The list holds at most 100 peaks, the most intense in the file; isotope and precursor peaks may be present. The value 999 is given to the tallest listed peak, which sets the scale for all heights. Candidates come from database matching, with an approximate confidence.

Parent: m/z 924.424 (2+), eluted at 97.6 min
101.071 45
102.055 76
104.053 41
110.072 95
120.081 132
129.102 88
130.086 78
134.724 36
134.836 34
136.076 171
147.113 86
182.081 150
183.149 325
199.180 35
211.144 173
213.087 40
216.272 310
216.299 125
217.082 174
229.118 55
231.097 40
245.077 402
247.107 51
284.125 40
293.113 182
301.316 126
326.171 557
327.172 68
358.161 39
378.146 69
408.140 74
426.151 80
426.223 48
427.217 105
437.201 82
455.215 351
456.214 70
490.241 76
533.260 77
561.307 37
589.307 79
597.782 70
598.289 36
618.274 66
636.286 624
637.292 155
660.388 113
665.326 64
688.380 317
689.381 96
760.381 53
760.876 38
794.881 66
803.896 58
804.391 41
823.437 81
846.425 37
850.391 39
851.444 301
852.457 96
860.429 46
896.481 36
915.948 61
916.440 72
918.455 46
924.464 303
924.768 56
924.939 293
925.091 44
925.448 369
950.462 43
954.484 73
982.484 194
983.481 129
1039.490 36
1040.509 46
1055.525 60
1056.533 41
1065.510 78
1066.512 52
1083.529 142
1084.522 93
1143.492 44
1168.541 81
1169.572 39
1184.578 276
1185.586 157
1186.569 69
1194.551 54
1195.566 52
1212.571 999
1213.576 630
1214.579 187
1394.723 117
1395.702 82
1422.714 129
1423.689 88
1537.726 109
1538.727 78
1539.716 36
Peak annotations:
102.055	immonium E
104.053	immonium M
120.081	immonium F
136.076	immonium Y
182.081	y1
183.149	internal PI-CO
211.144	internal PI
213.087	internal TE-H2O
217.082	internal DE-CO
229.118	internal EV
231.097	internal TE
245.077	internal DE
293.113	y2-H2O
326.171	internal PID
327.172	internal PID isotope
358.161	internal IDE
408.140	y3-H2O
426.151	y3
426.223	b7++
455.215	internal EPID
456.214	internal EPID isotope
490.241	b4
533.260	b9-H2O++
589.307	b5
597.782	b10-H2O++
598.289	b10-H2O++ isotope
618.274	y5-H2O
636.286	y5
637.292	y5 isotope
688.380	b6
689.381	b6 isotope
760.381	b13-H2O++
760.876	b13-H2O++ isotope
851.444	b7
954.484	a8
982.484	b8
983.481	b8 isotope
1065.510	b9-H2O
1066.512	b9-H2O isotope
1083.529	b9
1184.578	a10
1185.586	a10 isotope
1194.551	b10-H2O
1212.571	b10
1213.576	b10 isotope
1214.579	b10 2nd isotope
1394.723	a12
1422.714	b12
1537.726	b13
1538.727	b13 isotope
Candidate sequences:
* RGFEVVYMTEPIDEY (prob. 0.90)
Mods: none
Formula: C84H122N18O27S
Cleavages seen: 10 of 14
Protein match: Heat shock protein HSP 90-beta (Hsp90ab1, P11499)
Measured neutral mass: 1846.833 Da
Order taken from the database: R1-E4, P11-I12

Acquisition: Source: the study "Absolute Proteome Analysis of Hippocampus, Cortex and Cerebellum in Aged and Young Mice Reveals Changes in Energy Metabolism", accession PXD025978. The sample was obtained from Mus musculus. Conditions of this sample: strain: C57BL/10J; extract: SDS lysate, MED FASP LysC and trypsin digest. The proteins were cleaved with trypsin. Instrument used: Q Exactive HF. Fragmentation used: HCD.